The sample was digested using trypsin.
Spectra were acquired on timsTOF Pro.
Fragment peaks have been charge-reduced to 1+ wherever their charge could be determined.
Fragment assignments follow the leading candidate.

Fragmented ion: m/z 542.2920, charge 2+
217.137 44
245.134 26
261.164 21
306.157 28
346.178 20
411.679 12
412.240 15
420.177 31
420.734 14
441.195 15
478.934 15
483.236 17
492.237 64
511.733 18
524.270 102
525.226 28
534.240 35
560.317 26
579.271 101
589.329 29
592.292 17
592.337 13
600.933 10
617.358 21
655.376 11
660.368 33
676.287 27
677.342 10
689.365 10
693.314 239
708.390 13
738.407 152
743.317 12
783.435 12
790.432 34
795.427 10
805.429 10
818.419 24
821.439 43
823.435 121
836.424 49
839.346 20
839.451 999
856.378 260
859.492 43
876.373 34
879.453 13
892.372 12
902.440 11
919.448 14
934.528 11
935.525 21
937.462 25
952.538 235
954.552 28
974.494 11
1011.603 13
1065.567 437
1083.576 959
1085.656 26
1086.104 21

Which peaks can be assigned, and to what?
524.270: y4, 738.407: y5 +K[+86.0368], 839.451: y6 +T, 952.538: y7 +L, 245.134: b2 +ML, 346.178: b3 +T, 560.317: b4 +K[+86.0368], 836.424: b6 +FE, 937.462: b7 +T, 821.439: y6-H2O, 934.528: y7-H2O, 935.525: y7-NH3, 689.365: b5-H2O, 818.419: b6-H2O, 919.448: b7-H2O, 217.137: a2, 1083.576: prec

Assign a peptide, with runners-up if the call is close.
MLTK[+86.0368]FETK
Est. probability: 90%

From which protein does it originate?
Coatomer subunit alpha (Copa, Q8CIE6), residues 1 to 8.

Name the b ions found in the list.
b2, b3, b4, b6 and b7.